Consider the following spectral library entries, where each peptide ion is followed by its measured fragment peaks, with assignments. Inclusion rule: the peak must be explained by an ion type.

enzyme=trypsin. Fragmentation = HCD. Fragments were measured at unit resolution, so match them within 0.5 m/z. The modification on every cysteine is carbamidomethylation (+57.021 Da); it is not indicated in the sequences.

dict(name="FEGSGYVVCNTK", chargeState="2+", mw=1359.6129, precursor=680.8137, ms2=[(129.15,12,"y1-H2O"),(136.12,19,"imm. Y"),(147.12,11,"y1"),(231.10,7,"y2-NH3"),(248.13,14,"y2"),(249.13,100,"a2"),(277.09,43,"b2"),(334.14,8,"b3"),(344.13,9,"y3-H2O"),(362.17,22,"y3"),(504.23,11,"y4-H2O"),(505.13,21,"y4-NH3"),(522.11,56,"y4"),(621.25,44,"y5"),(702.26,8,"y6-H2O"),(720.31,41,"y6"),(721.34,17,"y6 iso1"),(883.40,9,"y7"),(940.44,18,"y8"),(1027.54,10,"y9"),(1067.54,8,"y10-NH3"),(1084.48,40,"y10"),(1213.53,10,"y11")])
Confidence in the match: secure, 99%

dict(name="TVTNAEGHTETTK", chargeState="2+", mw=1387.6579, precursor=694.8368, ms2=[(129.08,12,"y1-H2O"),(147.06,9,"y1"),(173.08,100,"a2"),(201.13,25,"b2"),(248.19,6,"y2"),(349.09,7,"y3"),(398.22,4,"b4-H2O"),(579.28,10,"y5"),(756.29,6,"y7-NH3"),(773.34,18,"y7"),(902.46,10,"y8"),(973.41,6,"y9"),(1087.57,5,"y10"),(1171.55,13,"y11-NH3"),(1172.48,7,"y11-NH3 iso1"),(1188.55,12,"y11")])
Confidence in the match: secure, 99%

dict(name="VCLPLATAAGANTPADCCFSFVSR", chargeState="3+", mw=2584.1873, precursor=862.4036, ms2=[(175.07,7,"y1"),(232.08,7,"a2"),(243.10,14,"b2-NH3"),(260.04,38,"b2"),(262.16,17,"y2"),(361.18,6,"y3"),(373.12,8,"b3"),(508.16,8,"y4"),(595.31,19,"y5"),(654.34,5,"b6"),(673.21,19,"y11^2"),(737.37,5,"b7-H2O"),(742.41,13,"y6"),(826.36,4,"b8"),(902.35,16,"y7"),(903.42,6,"y7 iso1"),(1062.42,38,"y8"),(1063.46,15,"y8 iso1"),(1177.45,25,"y9"),(1178.50,9,"y9 iso1"),(1248.54,15,"y10"),(1249.57,9,"y10 iso1"),(1327.51,7,"y11-H2O"),(1345.54,100,"y11"),(1446.58,4,"y12"),(1560.66,8,"y13"),(1561.64,6,"y13 iso1"),(1671.73,4,"y15-NH3")])
Confidence in the match: secure, 99%

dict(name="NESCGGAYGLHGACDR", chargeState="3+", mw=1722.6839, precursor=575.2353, ms2=[(136.09,26,"imm. Y"),(175.02,36,"y1"),(216.07,61,"a2"),(227.03,26,"b2-NH3"),(243.99,36,"b2"),(272.03,19,"y2-H2O"),(290.04,42,"y2"),(313.09,17,"b3-H2O"),(358.12,21,"y6^2"),(578.16,100,"y5"),(579.10,25,"y5 iso1"),(587.19,20,"b6-H2O"),(608.29,18,"y12-H2O^2"),(617.24,25,"y12^2"),(715.25,69,"y6"),(740.71,22,"y14^2"),(885.40,71,"y8"),(886.39,37,"y8 iso1"),(1048.47,27,"y9")])
Confidence in the match: secure, 99%